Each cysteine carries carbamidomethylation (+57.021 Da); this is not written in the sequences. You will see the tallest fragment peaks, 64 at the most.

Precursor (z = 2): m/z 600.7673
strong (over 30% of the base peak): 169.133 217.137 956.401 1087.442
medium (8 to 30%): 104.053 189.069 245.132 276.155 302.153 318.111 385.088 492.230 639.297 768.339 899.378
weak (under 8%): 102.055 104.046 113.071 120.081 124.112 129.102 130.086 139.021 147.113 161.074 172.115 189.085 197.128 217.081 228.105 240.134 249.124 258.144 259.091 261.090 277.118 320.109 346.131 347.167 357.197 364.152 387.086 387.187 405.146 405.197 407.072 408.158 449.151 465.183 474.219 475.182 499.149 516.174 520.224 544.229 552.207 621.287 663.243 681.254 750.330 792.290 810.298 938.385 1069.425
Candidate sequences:
- IMGMEFSEEK (confidence 99%)
Modifications: none
Elemental formula: C51H81N11O18S2
Calculated monoisotopic mass: 1199.5202 Da
Precursor error: -0.2 ppm
Intensity explained: 75%
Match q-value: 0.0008
From protein: Mitogen-activated protein kinase 13 (MAPK13, O15264)
Species: Homo sapiens
Observed mass: 1199.520 Da
Order not shown by the fragments: none
Interpreted peaks: imm. E at 102.055 | imm. M at 104.053 | imm. F at 120.081 | y1-H2O at 129.102 | y1-NH3 at 130.086 | y1 at 147.113 | internal-MG-CO at 161.074 | internal-MG at 189.069 | internal-SE-CO at 189.085 | internal-SE at 217.081 | a2 at 217.137 | b2 at 245.132 | internal-EF-CO at 249.124 | y2-H2O at 258.144 | internal-EE at 259.091 | internal-ME at 261.090 | y2 at 276.155 | internal-EF at 277.118 | b3 at 302.153 | internal-GME at 318.111 | internal-MGM at 320.109 | internal-EFS at 364.152 | y3-H2O at 387.187 | y3 at 405.197 | internal-MEF at 408.158 | internal-MGME at 449.151 | internal-GMEF at 465.183 | y4-H2O at 474.219 | y4 at 492.230 | y9 2+ at 544.229 | y5-H2O at 621.287 | y5 at 639.297 | y6-H2O at 750.330 | y6 at 768.339 | y7 at 899.378 | y8-H2O at 938.385 | y8 at 956.401 | y9-H2O at 1069.425 | y9 at 1087.442

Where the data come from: The specimen is from Homo sapiens. Experimental condition: material: recombinant tau 0N4R protein; genotype: wild type tau; treatment: PKA then SAPK4 phosphorylation. The peptides come from proteins digested with trypsin. Measured on Q Exactive.